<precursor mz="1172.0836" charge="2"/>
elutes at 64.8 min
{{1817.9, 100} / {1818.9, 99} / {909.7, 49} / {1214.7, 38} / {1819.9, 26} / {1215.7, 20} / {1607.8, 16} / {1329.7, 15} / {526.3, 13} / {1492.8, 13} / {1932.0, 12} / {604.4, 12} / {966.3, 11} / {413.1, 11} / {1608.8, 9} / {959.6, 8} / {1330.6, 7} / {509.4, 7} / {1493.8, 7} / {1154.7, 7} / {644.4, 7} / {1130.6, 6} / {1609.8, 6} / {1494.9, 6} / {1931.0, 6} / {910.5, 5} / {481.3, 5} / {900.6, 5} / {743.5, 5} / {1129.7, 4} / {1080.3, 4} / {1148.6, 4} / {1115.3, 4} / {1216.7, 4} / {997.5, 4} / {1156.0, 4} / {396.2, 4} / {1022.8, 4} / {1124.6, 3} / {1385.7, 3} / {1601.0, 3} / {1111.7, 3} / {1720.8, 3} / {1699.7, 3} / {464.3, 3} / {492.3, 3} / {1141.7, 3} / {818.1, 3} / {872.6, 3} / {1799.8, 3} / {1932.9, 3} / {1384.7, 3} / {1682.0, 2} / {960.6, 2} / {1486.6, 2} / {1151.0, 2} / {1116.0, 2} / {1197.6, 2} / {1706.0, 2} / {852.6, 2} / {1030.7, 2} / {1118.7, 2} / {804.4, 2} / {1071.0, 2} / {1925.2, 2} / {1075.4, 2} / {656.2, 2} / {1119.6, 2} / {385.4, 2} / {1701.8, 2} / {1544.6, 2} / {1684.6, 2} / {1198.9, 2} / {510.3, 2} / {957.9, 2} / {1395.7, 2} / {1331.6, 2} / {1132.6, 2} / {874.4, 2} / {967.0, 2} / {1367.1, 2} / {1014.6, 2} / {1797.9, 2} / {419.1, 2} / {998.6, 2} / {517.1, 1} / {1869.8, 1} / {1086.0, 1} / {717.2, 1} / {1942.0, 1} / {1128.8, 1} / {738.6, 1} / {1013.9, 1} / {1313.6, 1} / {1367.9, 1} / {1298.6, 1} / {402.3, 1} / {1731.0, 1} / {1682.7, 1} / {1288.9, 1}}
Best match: NANIIPIDYDPSASEVNQLNR
Match confidence: almost certain
Modified residues: none | Precursor mass error: +1.0 ppm | Cleavages seen: 15 of 20
Peak assignments: 1817.9 = y16; 1818.9 = y16 M+1; 909.7 = y16²⁺; 1214.7 = y11; 1215.7 = y11 M+1; 1607.8 = y14; 1329.7 = y12; 526.3 = b5; 1492.8 = y13; 966.3 = y17²⁺; 413.1 = b4; 1608.8 = y14 M+1; 959.6 = y8; 1330.6 = y12 M+1; 509.4 = b5-NH3; 1493.8 = y13 M+1; 644.4 = y5; 1931.0 = y17; 743.5 = y6; 1129.7 = b10; 1115.3 = y20²⁺; 997.5 = b9-NH3; 396.2 = b4-NH3; 1022.8 = y18²⁺; 1111.7 = b10-H2O; 1720.8 = y15; 872.6 = y7; 1799.8 = y16-H2O; 1384.7 = b13; 1682.0 = b16-H2O; 960.6 = y8 M+1; 1197.6 = y11-NH3; 1030.7 = y9; 510.3 = b5-NH3 M+1; 998.6 = b9-NH3 M+1; 1942.0 = b18; 402.3 = y3

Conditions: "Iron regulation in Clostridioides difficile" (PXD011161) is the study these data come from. The sample derives from Clostridioides difficile 050-P50-2011. The sample: material: cells (cytoplasmic proteome); genotype: wild type; treatment: low iron; dose: 0.2 µM iron; time: exponential growth phase; medium: Clostridium difficile minimal medium (CDMM). Proteins were proteolysed with trypsin. Fragmentation was carried out by CID, with LTQ Orbitrap Elite as the instrument. The fragment scans are low resolution (about ±0.5 m/z).